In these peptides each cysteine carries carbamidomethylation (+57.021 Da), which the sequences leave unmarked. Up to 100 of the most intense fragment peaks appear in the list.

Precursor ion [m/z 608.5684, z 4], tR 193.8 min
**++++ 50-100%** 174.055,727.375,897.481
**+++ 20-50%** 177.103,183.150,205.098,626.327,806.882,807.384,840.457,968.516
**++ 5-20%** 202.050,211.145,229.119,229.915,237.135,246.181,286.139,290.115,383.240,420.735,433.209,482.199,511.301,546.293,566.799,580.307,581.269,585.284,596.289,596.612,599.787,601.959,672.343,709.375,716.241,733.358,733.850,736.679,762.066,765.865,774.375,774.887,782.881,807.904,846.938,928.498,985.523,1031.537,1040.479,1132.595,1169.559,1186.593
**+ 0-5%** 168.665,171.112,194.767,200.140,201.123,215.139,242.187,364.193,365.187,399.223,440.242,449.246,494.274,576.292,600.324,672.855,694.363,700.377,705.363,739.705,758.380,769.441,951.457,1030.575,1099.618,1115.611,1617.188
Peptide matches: {"FGLDLKLEDTLW(diox)AGLTDQHVK": "90%"}
Share of listed intensity explained: 57% | Cleavages seen: 17 of 20 | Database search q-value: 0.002 | Protein: 3-ketoacyl-CoA thiolase, mitochondrial (Acaa2, Q8BWT1) | Protein positions: 138-158 | Protein's organism: Mus musculus
Fragment ions: 171.112 (internal GL); 177.103 (a2+); 201.123 (internal LD-CO); 205.098 (b2+); 215.139 (internal TL); 229.119 (internal LD); 237.135 (internal HV); 242.187 (internal LK); 246.181 (y2+); 286.139 (internal GLD); 290.115 (internal W(diox)A); 364.193 (y6++); 383.240 (y3+); 399.223 (internal GLDL); 420.735 (y7++); 433.209 (b4+); 440.242 (y8-H2O++); 449.246 (y8++); 482.199 (internal TDQH); 494.274 (y4-NH3+); 511.301 (y4+); 546.293 (b5+); 566.799 (b10++); 585.284 (y10-NH3++); 626.327 (y5+); 705.363 (y18+++); 709.375 (y6-H2O+); 727.375 (y6+); 758.380 (y13++); 762.066 (y20+++); 840.457 (y7+); 897.481 (y8+); 968.516 (y9+); 1031.537 (b9+); 1132.595 (b10+); 1169.559 (y10-NH3+); 1186.593 (y10+)

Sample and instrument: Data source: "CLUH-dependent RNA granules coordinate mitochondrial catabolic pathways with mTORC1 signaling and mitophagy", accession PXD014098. The analysed material came from Mus musculus. Sample details: material: primary hepatocytes; genotype: liver-specific Cluh knockout. Cleaved with trypsin. Spectra were acquired by HCD fragmentation; the instrument was Q Exactive.